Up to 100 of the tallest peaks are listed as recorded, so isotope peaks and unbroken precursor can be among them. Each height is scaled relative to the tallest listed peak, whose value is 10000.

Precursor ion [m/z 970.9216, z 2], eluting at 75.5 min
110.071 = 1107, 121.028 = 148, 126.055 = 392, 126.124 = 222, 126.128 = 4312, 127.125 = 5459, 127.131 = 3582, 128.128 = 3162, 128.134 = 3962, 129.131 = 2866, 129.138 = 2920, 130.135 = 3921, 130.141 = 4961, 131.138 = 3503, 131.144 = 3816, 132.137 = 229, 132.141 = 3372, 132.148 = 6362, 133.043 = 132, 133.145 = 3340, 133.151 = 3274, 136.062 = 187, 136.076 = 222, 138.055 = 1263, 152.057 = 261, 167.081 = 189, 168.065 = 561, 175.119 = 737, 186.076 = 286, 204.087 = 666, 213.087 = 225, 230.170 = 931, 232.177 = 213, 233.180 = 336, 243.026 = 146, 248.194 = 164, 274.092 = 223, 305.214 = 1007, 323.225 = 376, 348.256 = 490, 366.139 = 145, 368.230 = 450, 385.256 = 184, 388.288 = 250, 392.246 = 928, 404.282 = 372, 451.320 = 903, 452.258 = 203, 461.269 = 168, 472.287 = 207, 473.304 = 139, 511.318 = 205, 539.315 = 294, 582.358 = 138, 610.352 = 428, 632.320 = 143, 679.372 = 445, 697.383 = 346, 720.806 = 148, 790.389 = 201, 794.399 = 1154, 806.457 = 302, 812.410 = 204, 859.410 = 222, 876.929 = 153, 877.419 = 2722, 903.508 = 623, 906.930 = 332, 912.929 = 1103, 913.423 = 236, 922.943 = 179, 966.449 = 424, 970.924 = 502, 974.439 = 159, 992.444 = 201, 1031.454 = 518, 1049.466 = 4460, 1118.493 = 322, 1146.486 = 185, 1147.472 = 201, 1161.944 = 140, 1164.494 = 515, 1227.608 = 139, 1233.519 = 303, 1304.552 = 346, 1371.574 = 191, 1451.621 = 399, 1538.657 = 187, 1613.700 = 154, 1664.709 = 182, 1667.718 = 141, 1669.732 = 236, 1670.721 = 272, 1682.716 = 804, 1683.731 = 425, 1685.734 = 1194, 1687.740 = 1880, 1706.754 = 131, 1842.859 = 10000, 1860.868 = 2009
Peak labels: 175.119 y1; 385.256 y3; 472.287 y4; 632.320 y5; 790.389 y7; 877.419 y8; 992.444 y9; 1049.466 y10; 1164.494 y11; 392.246 b1; 539.315 b2; 610.352 b3; 368.230 y3-NH3; 859.410 y8-H2O; 974.439 y9-H2O; 1031.454 y10-H2O; 1146.486 y11-H2O; 1147.472 y11-NH3; 1233.519 y12-H3PO4; 1304.552 y13-H3PO4; 1451.621 y14-H3PO4; 679.372 b4-H3PO4; 794.399 b5-H3PO4; 966.449 b7-H3PO4; 1371.574 b11-H3PO4; 511.318 a2; 582.358 a3; 970.924 precursor++; 133.043 imm(C(cam)); 305.214 whole tag; 126.124 tag reporter; 126.128 tag reporter; 127.125 tag reporter; 127.131 tag reporter; 128.128 tag reporter; 128.134 tag reporter; 129.131 tag reporter; 129.138 tag reporter; 130.135 tag reporter; 130.141 tag reporter; 131.138 tag reporter; 131.144 tag reporter; 132.137 tag reporter; 132.141 tag reporter; 132.148 tag reporter; 133.145 tag reporter; 133.151 tag reporter
Proposed peptide: [TMTpro]-SFAS[Phospho]DGDSGTC[Carbamidomethyl]SPLR
Estimated probability: 99%
Alternatives: none found
Modified residues: a TMTpro tag on the N-terminus, phosphorylation on S4 and carbamidomethylation on C11 | Monoisotopic mass: 1939.8308 Da | Precursor mass error: -1.1 ppm | From protein: Alpha-adducin (Add1, Q63028) | Residues: 420-434 | Precursor neutral mass: 1939.829 Da | Cleavage: one end was not made by the enzyme

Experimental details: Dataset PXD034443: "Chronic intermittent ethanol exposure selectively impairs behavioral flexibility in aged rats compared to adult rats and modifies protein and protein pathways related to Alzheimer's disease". The sample was sourced from Rattus norvegicus. The sample: material: hippocampus; time: aged (70 weeks old at start); extract: phosphopeptide enrichment; tmt mix: ethanol gavage and water gavage rats; fraction: 5. The sample was digested using trypsin. The experiment used Q Exactive HF as its mass spectrometer.